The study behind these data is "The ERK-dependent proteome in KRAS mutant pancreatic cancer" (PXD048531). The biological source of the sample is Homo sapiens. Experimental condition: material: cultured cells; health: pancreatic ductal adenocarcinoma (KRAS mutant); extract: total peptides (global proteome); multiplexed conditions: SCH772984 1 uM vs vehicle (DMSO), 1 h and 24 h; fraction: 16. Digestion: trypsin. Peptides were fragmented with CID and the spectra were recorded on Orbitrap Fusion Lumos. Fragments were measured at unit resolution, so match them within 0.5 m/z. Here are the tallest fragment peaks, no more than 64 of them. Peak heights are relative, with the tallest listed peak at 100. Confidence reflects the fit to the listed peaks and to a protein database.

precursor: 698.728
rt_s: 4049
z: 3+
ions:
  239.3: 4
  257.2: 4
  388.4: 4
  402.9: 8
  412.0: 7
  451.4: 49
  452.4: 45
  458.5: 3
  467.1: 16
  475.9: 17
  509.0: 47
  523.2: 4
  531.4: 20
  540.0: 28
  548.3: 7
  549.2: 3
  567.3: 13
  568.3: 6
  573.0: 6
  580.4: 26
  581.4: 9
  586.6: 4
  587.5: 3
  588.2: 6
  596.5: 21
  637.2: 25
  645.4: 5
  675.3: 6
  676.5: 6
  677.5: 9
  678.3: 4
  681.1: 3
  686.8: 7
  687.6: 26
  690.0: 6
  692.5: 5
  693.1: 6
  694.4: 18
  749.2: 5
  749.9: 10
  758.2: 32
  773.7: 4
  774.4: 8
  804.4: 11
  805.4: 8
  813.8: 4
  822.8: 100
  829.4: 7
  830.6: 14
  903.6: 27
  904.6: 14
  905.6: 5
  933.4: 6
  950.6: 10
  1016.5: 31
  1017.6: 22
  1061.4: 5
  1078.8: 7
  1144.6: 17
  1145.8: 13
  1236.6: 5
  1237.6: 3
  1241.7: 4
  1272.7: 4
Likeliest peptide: [TMTpro]-ELQEVIQQQNEK[TMTpro] (prob. 99%)
Modified residues: a TMTpro tag on the N-terminus and a TMTpro tag on K12; Share of listed intensity explained: 64%; Backbone bonds with an ion: 10 of 11; Source protein: Sperm-associated antigen 5 (SPAG5, Q96R06); Precursor neutral mass: 2093.162 Da
Fragment matches: 402.9 is b4++ or y4-H2O++; 451.4 is y1+; 475.9 is y5++; 509.0 is b6++; 540.0 is y6++; 573.0 is b7++; 580.4 is y2+; 581.4 is y2+ M+1; 596.5 is y7++; 675.3 is b3+; 676.5 is y3-H2O+; 677.5 is y3-NH3+; 694.4 is y3+; 758.2 is b10++; 774.4 is y10++; 804.4 is b4+; 822.8 is b11++; 903.6 is b5+; 904.6 is b5+ M+1; 933.4 is y5-NH3+; 950.6 is y5+; 1016.5 is b6+; 1017.6 is b6+ M+1; 1078.8 is y6+; 1144.6 is b7+; 1145.8 is b7+ M+1; 1272.7 is b8+